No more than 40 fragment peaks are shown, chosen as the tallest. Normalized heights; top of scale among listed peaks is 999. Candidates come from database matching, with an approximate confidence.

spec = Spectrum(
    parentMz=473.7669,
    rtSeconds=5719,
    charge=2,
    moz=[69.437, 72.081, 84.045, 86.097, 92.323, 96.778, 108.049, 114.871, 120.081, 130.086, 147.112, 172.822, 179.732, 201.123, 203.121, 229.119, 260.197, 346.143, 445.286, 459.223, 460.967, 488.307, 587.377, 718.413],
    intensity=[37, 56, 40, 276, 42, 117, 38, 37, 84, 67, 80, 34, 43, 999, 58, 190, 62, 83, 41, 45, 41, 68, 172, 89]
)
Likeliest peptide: DLMVDILK, probability 0.99
Modifications: none; Formula: C42H75N9O13S; Theoretical neutral mass: 945.5205 Da; Precursor error: -1.3 ppm; Share of listed intensity explained: 78%; Measured neutral mass: 945.519 Da; Order not shown by the fragments: D1-L2, D5-I6
Peak assignments: y1+ at 147.112, y2+ at 260.197, y4+ at 488.307, y5+ at 587.377, y6+ at 718.413, b2+ at 229.119, b4+ at 459.223, y1-NH3+ at 130.086, a2+ at 201.123, internal-MVD at 346.143, immonium V at 72.081, immonium L/I at 86.097

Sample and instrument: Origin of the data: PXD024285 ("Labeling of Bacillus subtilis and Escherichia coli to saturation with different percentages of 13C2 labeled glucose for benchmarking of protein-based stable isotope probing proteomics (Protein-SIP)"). The study covers Escherichia coli and Bacillus subtilis subsp. subtilis 6051-HGW. Conditions of this sample: strain: ATCC 6051; material: cells; medium: Bacillus minimal medium with glucose; treatment: glucose-2-13C labeling; dose: 0% 13C2 glucose (natural abundance). Digestion was done with trypsin. For these measurements the instrument was Q Exactive Plus and fragmentation was done by HCD.